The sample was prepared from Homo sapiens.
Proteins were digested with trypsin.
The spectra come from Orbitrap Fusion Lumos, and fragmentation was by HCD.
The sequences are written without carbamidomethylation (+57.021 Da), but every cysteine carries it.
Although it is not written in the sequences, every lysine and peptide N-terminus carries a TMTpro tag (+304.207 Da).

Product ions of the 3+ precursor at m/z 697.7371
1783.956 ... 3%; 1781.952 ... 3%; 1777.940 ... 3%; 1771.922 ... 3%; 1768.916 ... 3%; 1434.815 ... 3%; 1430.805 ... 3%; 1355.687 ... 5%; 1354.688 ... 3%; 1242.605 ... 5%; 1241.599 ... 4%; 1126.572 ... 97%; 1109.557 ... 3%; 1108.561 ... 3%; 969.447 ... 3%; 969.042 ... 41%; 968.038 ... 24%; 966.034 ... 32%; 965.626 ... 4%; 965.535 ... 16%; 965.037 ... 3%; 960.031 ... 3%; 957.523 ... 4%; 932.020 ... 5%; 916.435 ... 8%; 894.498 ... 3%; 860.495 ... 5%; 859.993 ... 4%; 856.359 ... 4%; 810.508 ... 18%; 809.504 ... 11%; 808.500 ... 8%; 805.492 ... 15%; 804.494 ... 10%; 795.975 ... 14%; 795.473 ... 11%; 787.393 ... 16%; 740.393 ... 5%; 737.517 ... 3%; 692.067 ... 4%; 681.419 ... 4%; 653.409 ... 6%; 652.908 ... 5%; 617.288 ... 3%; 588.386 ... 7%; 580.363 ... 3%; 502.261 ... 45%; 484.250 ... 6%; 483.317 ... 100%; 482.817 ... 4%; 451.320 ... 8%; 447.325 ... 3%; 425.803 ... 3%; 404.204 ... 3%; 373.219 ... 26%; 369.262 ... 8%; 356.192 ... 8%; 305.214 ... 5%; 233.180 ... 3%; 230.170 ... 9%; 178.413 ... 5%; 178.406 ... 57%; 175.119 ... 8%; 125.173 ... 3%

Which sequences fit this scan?
* KLDPLEGLDEPTR [near certain]

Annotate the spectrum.
175.119 y(1)+
305.214 whole tag
356.192 y(3)-NH3+
369.262 b(1)++
373.219 y(3)+
425.803 b(2)++
483.317 b(3)++
484.250 y(4)-H2O+
502.261 y(4)+
588.386 b(5)++
617.288 y(5)+
652.908 b(6)++
653.409 b(6)++ iso1
681.419 b(7)++
692.067 precursor-NH3+++
737.517 b(1)+
787.393 y(7)+
795.473 b(9)++
795.975 b(9)++ iso1
859.993 b(10)++
860.495 b(10)++ iso1
916.435 y(8)+
965.626 b(3)+
1108.561 y(10)-H2O+
1109.557 y(10)-H2O+ iso1
1126.572 y(10)+
1241.599 y(11)+
1242.605 y(11)+ iso1
1354.688 y(12)+
1355.687 y(12)+ iso1

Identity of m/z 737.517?
The signal at m/z 737.517 corresponds to b(1)+, namely the first residue (K), charge 1+.

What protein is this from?
Zinc finger ZZ-type and EF-hand domain-containing protein 1 (ZZEF1, O43149), residues 2452 to 2464.

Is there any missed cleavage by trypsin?
1 in total, after K1.

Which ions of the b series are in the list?
b1, b2, b3, b5, b6, b7, b9 and b10.